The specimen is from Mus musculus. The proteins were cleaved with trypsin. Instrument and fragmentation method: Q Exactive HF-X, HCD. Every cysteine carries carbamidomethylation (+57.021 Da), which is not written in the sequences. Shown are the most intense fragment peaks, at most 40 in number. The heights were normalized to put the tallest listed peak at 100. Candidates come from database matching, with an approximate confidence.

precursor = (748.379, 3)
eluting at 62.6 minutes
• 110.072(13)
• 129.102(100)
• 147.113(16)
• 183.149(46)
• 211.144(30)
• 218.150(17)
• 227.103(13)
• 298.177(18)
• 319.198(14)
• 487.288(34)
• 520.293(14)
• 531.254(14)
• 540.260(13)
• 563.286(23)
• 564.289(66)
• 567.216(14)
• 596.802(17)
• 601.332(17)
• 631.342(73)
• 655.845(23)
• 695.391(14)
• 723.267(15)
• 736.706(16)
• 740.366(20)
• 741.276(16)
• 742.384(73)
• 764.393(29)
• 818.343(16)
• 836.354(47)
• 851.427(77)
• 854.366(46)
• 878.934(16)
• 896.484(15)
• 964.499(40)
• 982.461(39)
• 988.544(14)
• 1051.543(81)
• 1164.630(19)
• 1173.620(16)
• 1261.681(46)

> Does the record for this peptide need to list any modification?
No reportable modification.

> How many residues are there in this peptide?
Number of residues: 21.

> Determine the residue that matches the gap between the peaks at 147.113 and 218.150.
The gap comes to 71.037. The residue that fits is alanine (A), residue mass 71.037.

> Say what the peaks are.
110.072	imm. H
129.102	y1-H2O
147.113	y1
183.149	int. PL-CO
211.144	int. PL
218.150	y2
298.177	int. PLS
319.198	y3
487.288	y5
531.254	b10-H2O++
540.260	b10++
567.216	b5
596.802	b11++
601.332	y6
631.342	y12++
695.391	y13++
723.267	b7-H2O
741.276	b7
742.384	prec-H2O+++
764.393	y7
836.354	b8-H2O
851.427	y8
854.366	b8
878.934	b16++
896.484	y17++
982.461	b9
1051.543	y10
1164.630	y11
1261.681	y12

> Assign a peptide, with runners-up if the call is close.
EANHDSSLKPLSISYNPATAK, probability 99%

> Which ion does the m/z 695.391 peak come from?
m/z 695.391 is labelled y13++, which refers to the last 13 residues (KPLSISYNPATAK), charge 2+.

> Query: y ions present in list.
y1, y2, y3, y5, y6, y7, y8, y10, y11, y12, y13 and y17.